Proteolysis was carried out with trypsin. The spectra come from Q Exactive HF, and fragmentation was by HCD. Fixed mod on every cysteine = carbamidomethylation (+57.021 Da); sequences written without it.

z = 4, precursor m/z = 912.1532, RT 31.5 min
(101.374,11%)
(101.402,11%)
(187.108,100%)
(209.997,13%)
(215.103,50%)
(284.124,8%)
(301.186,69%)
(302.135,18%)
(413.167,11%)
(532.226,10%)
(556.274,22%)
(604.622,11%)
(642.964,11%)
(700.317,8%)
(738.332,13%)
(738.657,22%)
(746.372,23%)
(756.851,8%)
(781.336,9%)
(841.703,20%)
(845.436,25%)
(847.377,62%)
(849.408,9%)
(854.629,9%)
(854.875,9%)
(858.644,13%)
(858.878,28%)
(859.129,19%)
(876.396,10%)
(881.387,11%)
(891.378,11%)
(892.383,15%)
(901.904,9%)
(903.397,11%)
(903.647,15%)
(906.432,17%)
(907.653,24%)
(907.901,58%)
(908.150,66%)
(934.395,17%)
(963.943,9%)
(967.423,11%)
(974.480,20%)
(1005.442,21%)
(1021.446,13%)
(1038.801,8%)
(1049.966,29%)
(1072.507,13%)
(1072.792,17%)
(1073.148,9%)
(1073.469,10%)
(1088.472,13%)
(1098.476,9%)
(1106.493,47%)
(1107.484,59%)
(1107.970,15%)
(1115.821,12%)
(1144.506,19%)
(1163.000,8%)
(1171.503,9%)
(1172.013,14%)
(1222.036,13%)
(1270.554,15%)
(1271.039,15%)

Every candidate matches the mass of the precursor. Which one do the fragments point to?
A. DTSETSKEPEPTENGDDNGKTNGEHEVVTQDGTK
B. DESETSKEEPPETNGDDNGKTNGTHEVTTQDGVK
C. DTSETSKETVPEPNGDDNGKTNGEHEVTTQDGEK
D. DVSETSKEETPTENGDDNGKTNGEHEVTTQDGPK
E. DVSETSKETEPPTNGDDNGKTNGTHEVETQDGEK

Best fit: D

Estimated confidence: 99%
Interpreted peaks:
a2+: 187.108
b2+: 215.103
b3-H2O+: 284.124
y3+: 301.186
b3+: 302.135
b4-H2O+: 413.167
b5+: 532.226
y10++: 556.274
y17+++: 604.622
y18+++: 642.964
y20+++: 700.317
y21+++: 738.332
y7+: 746.372
y14++: 756.851
y22+++: 781.336
y8+: 845.436
y24+++: 847.377
y16++: 849.408
b8+: 876.396
b25+++: 891.378
y17++: 906.432
precursor-H2O++++: 907.653
precursor-NH3++++: 907.901
precursor-NH3++++ 13C: 908.150
b26+++: 934.395
y18++: 963.943
b27+++: 967.423
y9+: 974.480
b9+: 1005.442
y19++: 1021.446
y29+++: 1038.801
y20++: 1049.966
b10-H2O+: 1088.472
y21-NH3++: 1098.476
b10+: 1106.493
b31+++: 1115.821
y32+++: 1144.506
y22-NH3++: 1163.000
y22++: 1171.503
y22++ 13C: 1172.013
y23++: 1222.036
y24++: 1270.554